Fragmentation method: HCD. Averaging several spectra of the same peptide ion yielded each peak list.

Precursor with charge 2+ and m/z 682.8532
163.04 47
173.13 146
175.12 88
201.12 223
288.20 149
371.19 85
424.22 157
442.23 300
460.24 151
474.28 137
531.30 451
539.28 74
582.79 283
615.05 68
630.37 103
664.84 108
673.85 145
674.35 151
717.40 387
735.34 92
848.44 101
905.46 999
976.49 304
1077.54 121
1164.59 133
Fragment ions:
y1 +R: 175.12
y2 +I: 288.20
y3 +W: 474.28
y4 +G: 531.30
y5 +V: 630.37
y6 +S: 717.40
y7 +M: 848.44
y8 +G: 905.46
y9 +A: 976.49
y10^2+ +T: 539.28
y11 +S: 1164.59
y11^2+: 582.79
b2 +SL: 201.12
b5 +STA: 460.24
b8 +GMS: 735.34
b4-H2O: 371.19
b5-H2O: 442.23
a2: 173.13
precursor-H2O^2+: 673.85
precursor-NH3^2+: 674.35
Ranked matches:
  SLSTAGMSVGWIR, probability 99%
Mods: none | Chemical formula: C59H97N17O18S | Monoisotopic mass: 1363.6918 Da | Intensity explained: 90% | Bonds covered: 11 of 12 | Residues whose order the peaks leave open: S1-L2